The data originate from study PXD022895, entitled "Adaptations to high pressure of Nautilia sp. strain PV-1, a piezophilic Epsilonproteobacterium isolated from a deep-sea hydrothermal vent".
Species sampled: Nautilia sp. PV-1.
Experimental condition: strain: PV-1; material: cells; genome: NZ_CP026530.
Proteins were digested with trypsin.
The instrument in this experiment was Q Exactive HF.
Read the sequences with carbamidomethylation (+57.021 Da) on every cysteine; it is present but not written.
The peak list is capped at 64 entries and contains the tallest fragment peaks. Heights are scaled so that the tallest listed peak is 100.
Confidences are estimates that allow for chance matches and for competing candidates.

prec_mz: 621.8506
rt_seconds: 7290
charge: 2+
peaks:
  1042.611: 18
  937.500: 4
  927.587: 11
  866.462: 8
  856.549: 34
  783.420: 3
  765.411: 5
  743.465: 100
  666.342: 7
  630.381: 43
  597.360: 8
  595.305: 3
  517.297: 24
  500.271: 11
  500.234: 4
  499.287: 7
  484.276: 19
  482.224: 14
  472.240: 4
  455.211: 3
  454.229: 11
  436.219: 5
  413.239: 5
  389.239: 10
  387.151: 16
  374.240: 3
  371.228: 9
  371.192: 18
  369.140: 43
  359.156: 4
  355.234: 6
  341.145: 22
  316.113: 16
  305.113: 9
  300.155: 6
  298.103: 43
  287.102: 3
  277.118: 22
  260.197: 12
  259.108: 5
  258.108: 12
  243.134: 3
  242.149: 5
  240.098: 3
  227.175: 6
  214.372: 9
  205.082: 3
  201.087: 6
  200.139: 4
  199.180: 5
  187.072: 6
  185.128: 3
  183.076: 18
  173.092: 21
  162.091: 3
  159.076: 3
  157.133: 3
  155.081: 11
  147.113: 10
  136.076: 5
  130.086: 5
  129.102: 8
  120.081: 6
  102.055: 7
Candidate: EADAILIQELK
Match confidence: high
Runners-up: nothing close
Molecular formula: C55H95N13O19 | Calculated mass: 1241.6867 Da | Intensity explained: 79% | Bond coverage: 9 of 10 | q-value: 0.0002 | Protein match: GMP synthase [glutamine-hydrolyzing] (guaA, B9L9S5) | Position in protein: 412-422 | Precursor neutral mass: 1241.687 Da
Marked peaks: 102.06 a1, 129.10 y1-H2O, 130.09 y1-NH3, 147.11 y1, 157.13 AI-CO internal, 159.08 AD-CO internal, 173.09 a2, 183.08 b2-H2O, 185.13 AI internal, 187.07 AD internal, 199.18 IL-CO internal, 201.09 b2, 227.18 IL internal, 240.10 QE-H2O internal, 242.15 IQ internal, 243.13 EL internal, 258.11 QE internal, 260.20 y2, 298.10 b3-H2O, 300.16 DAI internal, 316.11 b3, 355.23 LIQ internal, 359.16 a4, 369.14 b4-H2O, 371.19 IQE internal, 371.23 y3-H2O, 387.15 b4, 389.24 y3, 413.24 DAIL internal, 472.24 a5, 482.22 b5-H2O, 484.28 LIQE internal, 499.29 y4-H2O, 500.23 b5, 500.27 y4-NH3, 517.30 y4, 595.31 b6-H2O, 630.38 y5, 743.47 y6, 856.55 y7, 927.59 y8, 1042.61 y9